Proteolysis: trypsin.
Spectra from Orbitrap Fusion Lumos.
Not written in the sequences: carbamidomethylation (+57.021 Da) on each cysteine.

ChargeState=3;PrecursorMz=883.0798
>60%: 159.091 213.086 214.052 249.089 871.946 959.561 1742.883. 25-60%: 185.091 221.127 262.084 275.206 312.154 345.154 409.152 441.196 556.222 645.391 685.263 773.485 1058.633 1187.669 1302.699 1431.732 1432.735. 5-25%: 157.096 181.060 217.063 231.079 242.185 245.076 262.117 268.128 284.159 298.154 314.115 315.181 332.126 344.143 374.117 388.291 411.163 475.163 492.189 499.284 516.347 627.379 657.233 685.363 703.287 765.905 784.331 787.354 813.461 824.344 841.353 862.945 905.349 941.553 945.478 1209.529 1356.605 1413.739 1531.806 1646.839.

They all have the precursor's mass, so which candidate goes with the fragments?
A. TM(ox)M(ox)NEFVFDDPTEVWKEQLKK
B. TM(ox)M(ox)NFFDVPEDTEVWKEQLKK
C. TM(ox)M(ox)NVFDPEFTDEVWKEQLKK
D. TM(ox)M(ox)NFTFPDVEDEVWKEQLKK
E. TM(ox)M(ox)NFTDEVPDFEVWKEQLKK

Option D, TM(ox)M(ox)NFTFPDVEDEVWKEQLKK. In terms of matched b and y ions, the counts are 9 for A, 10 for B, 10 for C, 17 for D and 11 for E.

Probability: 0.99
Ions assigned: 213.086 (int. PD); 959.561 (y7); 249.089 (b2); 871.946 (y14(2+)); 1742.883 (y14); 159.091 (immonium W); 556.222 (int. PDVED); 773.485 (y6); 645.391 (y5); 1302.699 (y10); 312.154 (int. PDV); 262.084 (int. M(ox)N); 1432.735 (y11+i); 685.263 (int. PDVEDE); 1187.669 (y9); 275.206 (y2); 1431.732 (y11); 409.152 (int. M(ox)NF); 441.196 (int. PDVE); 185.091 (b2-CH4SO); 1058.633 (y8); 332.126 (b3-CH4SO); 945.478 (y15(2+)); 499.284 (int. KEQL); 344.143 (int. DVE); 245.076 (int. ED); 627.379 (y5-H2O); 242.185 (int. LK); 516.347 (y4); 262.117 (int. NF); 765.905 (y12(2+)); 231.079 (b2-H2O); 388.291 (y3); 862.945 (y14-H2O(2+)); 657.233 (b5); 841.353 (b7-CH4SO); 1413.739 (y11-H2O); 374.117 (int. EDE); 941.553 (y7-H2O); 905.349 (b7); 315.181 (int. WK)